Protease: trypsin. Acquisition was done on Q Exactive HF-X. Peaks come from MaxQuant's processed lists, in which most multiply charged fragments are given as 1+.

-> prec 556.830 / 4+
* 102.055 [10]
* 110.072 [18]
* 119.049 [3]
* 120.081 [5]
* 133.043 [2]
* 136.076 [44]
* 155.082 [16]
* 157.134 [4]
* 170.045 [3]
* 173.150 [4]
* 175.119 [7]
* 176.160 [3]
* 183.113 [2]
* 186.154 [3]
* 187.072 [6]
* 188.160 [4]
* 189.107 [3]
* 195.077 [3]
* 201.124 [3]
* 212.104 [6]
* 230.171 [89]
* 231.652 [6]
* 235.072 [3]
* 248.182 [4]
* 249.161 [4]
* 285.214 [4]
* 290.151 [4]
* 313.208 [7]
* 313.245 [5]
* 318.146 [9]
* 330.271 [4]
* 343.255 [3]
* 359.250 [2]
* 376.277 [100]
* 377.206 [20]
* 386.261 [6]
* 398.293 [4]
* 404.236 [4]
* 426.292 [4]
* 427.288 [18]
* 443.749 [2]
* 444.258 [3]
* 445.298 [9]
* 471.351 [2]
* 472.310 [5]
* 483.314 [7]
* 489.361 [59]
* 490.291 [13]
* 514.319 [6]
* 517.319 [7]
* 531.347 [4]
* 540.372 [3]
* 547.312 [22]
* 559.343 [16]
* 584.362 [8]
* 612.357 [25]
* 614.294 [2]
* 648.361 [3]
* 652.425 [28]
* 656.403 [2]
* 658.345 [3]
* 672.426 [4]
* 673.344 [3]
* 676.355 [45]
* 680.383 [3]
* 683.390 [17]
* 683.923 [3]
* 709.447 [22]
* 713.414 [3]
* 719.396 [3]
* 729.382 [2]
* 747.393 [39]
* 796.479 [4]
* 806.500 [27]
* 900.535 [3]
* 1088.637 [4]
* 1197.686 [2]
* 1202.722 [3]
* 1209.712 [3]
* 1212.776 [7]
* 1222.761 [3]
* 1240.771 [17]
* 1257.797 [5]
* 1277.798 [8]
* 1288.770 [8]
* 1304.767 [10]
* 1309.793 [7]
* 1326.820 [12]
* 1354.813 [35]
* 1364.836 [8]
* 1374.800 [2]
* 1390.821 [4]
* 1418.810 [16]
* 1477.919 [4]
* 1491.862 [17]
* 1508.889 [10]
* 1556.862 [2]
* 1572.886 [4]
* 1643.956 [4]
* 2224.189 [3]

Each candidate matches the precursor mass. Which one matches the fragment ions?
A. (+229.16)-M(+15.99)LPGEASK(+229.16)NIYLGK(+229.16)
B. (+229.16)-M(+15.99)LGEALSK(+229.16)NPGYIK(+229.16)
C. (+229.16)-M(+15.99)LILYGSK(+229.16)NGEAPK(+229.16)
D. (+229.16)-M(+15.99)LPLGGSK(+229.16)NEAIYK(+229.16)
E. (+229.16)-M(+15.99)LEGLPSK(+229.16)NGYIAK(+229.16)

Candidate B, (+229.16)-M(+15.99)LGEALSK(+229.16)NPGYIK(+229.16). Matched b and y ion counts: 4 for A, 16 for B, 4 for C, 5 for D and 4 for E.

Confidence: 99%
Fragment annotation:
  102.055 immonium E
  136.076 immonium Y
  155.082 internal PG
  183.113 internal LS-18
  187.072 internal GE
  201.124 internal LS
  212.104 internal NP
  230.171 whole tag
  318.146 internal PGY
  359.250 y1-17
  376.277 y1
  377.206 b1
  426.292 b2-64
  427.288 internal SK(+229.16)-18
  445.298 internal SK(+229.16)
  471.351 y2-18
  472.310 internal K(+229.16)N
  483.314 b3-64
  489.361 y2
  490.291 b2
  547.312 b3
  559.343 internal SK(+229.16)N
  612.357 b4-64
  648.361 a4
  652.425 y3
  658.345 b4-18
  672.426 internal LSK(+229.16)N
  676.355 b4
  683.390 b5-64
  709.447 y4
  719.396 a5
  729.382 b5-18
  747.393 b5
  796.479 b6-64
  806.500 y5
  1240.771 b8-64
  1277.798 y7
  1304.767 b8
  1354.813 b9-64
  1364.836 y8
  1390.821 a9
  1418.810 b9
  1477.919 y9
  1508.889 b11-64
  1572.886 b11